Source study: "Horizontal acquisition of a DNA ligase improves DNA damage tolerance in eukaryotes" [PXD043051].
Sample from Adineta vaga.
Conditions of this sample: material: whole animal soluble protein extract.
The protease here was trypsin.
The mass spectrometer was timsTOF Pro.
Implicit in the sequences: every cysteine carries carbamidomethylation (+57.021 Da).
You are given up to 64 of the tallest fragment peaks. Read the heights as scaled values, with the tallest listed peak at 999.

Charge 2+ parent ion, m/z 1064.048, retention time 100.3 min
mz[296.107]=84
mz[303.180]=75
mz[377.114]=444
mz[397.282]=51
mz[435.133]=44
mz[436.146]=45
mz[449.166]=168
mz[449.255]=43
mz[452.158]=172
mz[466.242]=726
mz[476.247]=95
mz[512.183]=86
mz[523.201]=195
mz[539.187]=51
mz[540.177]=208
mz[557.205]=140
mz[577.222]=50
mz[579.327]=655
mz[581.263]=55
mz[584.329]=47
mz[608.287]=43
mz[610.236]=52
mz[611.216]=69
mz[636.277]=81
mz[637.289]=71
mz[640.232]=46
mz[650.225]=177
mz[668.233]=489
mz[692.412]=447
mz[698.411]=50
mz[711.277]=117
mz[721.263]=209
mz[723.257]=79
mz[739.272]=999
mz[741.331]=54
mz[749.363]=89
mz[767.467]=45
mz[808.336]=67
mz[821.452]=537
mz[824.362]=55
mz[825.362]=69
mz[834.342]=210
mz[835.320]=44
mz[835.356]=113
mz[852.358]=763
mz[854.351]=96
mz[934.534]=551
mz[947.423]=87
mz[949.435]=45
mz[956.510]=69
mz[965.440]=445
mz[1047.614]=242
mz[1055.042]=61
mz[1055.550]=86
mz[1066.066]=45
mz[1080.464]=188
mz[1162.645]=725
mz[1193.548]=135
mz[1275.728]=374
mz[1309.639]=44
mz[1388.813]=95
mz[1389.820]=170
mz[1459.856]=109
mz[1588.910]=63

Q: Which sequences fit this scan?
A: SECYQALIDILELLYQR [99%]

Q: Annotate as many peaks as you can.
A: {"739.272": "b6", "852.358": "b7", "466.242": "y3", "1162.645": "y9", "579.327": "y4", "934.534": "y7", "821.452": "y6", "668.233": "b5", "692.412": "y5", "965.440": "b8", "377.114": "b3", "1275.728": "y10", "1047.614": "y8", "834.342": "b7-H2O", "721.263": "b6-H2O", "540.177": "b4", "1080.464": "b9", "650.225": "b5-H2O", "452.158": "internal CYQ", "1193.548": "b10", "711.277": "a6", "1459.856": "y12", "1388.813": "y11", "476.247": "internal YQAL", "947.423": "b8-H2O", "512.183": "a4", "1055.550": "p-H2O(2+) iso1", "303.180": "y2", "1055.042": "p-H2O(2+)", "824.362": "a7", "835.320": "b7-NH3"}

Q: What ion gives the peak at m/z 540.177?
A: m/z 540.177: b4, the first 4 residues (SECY), charge 1+.

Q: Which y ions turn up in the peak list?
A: y2, y3, y4, y5, y6, y7, y8, y9, y10, y11 and y12.

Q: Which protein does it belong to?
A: Nucleoporin Nup133/Nup155-like C-terminal domain-containing protein (EDS130_LOCUS1150, A0A813N1D0, Adineta ricciae), residues 1150 to 1166; number of other genes with the same peptide: 8.